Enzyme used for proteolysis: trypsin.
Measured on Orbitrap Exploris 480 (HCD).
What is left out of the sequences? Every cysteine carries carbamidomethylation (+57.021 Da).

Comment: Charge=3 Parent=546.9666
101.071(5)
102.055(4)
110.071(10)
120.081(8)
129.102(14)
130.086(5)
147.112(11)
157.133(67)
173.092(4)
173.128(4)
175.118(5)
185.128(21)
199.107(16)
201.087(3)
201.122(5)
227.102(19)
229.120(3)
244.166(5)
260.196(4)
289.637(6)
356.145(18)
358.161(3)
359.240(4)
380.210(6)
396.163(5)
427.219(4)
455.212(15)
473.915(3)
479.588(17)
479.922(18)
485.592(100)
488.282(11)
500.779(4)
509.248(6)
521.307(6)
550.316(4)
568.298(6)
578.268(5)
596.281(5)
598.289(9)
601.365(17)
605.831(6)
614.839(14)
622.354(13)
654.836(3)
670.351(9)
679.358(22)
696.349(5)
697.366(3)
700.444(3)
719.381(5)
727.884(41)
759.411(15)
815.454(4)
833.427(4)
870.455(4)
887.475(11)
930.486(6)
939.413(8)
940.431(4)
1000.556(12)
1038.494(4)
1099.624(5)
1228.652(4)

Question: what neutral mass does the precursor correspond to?
1637.878 Da, found by subtracting 1.00728 from the m/z and multiplying the difference by 3.

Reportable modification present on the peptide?
The answer is no.

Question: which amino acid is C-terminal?
Lysine, symbol K.

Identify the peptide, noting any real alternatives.
ALPEEVIQHTFNLK, probability 0.99

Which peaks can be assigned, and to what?
y(12) 3+ 485.592
a(2) 157.133
y(12) 2+ 727.884
y(11) 2+ 679.358
b(2) 185.128
internal-PE 227.102
internal-PEE 356.145
internal-PE-CO 199.107
y(6) 759.411
internal-PEEV 455.212
y(1)-H2O 129.102
y(10) 2+ 614.839
y(5) 622.354
y(8) 1000.556
y(1) 147.112
y(7) 887.475
imm(H) 110.071
y(11)-H2O 2+ 670.351
imm(F) 120.081
internal-PEEVI 568.298
y(4) 521.307
y(10)-H2O 2+ 605.831
y(6) 2+ 380.210
imm(Q) 101.071
y(1)-NH3 130.086
y(9) 1099.624
y(8) 2+ 500.779
y(9) 2+ 550.316
y(2) 260.196
imm(E) 102.055
internal-EEV 358.161